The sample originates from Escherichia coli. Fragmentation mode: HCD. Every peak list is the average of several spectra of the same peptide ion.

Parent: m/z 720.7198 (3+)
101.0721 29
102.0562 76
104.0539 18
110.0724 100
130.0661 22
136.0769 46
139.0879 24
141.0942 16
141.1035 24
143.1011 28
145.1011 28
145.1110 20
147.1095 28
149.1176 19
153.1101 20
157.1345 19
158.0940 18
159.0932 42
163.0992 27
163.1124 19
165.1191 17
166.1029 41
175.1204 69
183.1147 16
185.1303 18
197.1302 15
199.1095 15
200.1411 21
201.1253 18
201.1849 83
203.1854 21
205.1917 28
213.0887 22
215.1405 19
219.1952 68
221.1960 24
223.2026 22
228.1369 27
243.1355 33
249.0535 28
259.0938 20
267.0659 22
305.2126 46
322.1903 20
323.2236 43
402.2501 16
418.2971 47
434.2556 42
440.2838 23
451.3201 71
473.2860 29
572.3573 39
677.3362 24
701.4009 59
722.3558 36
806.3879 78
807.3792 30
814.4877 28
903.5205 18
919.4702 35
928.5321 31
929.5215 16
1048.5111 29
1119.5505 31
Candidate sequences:
  (itraq8)-ENEELEALNIEVAVAGR - 99%
Modified residues: an iTRAQ 8-plex tag on the N-terminus
Elemental formula: C85[13C]7H154N25[15N]O33
Monoisotopic mass: 2159.1377 Da
Share of listed intensity explained: 35%
Cleavages seen: 13 of 16
Protein: Lysine--tRNA ligase (lysS, P0A8N3)
Residues: 57-73
Ions assigned:
b4: 806.3879
imm(E): 102.0562
y1: 175.1204
y7: 701.4009
tag ion: 305.2126
b1: 434.2556
y6: 572.3573
b5: 919.4702
y9: 928.5321
b7: 1119.5505
b4 isotope: 807.3792
b6: 1048.5111
y5: 473.2860
y8: 814.4877
internal-VAG: 228.1369
b3: 677.3362
y1-NH3: 158.0940
y4: 402.2501
y9 isotope: 929.5215